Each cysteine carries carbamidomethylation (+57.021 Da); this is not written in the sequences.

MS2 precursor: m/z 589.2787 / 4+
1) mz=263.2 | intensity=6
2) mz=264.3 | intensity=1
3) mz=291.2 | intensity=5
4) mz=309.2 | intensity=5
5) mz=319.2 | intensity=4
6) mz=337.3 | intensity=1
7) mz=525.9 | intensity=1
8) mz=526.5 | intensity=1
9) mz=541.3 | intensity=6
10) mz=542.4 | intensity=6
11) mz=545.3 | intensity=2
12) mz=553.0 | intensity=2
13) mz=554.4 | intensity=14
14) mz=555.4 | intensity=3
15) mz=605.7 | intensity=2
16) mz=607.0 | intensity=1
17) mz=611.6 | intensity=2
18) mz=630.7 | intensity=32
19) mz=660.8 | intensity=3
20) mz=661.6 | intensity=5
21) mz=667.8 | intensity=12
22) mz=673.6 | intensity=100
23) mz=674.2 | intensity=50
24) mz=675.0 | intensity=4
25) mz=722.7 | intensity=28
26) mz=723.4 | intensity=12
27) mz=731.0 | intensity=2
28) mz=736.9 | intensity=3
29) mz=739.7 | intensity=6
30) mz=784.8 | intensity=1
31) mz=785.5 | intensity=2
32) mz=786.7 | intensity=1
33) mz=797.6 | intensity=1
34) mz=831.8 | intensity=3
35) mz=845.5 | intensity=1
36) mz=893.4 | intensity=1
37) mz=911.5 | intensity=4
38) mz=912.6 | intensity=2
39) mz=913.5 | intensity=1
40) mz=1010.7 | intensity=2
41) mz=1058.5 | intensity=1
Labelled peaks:
m/z 541.3: y5
m/z 554.4: y10^2
m/z 660.8: y12^2 +VN
m/z 831.8: y15^2 +PED
m/z 630.7: y17^3 +AR
m/z 722.7: y19^3 +FE
m/z 736.9: b19^3
m/z 319.2: b2-18
m/z 309.2: a2
Proposed peptide: (+42.01)-FFEARPEDVNPPKEDYGSSK
Estimated probability: 80%
Measured neutral mass: 2353.086 Da

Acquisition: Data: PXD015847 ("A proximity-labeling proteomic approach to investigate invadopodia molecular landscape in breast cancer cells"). Species of origin: Homo sapiens. Recorded for this sample: strain: MDA-MB-231; material: cells; extract: avidin pulldown of biotinylated proteins. Digested with trypsin. Instrument for these spectra: LTQ Orbitrap Velos. MS2 resolution: low (0.5 m/z tolerance).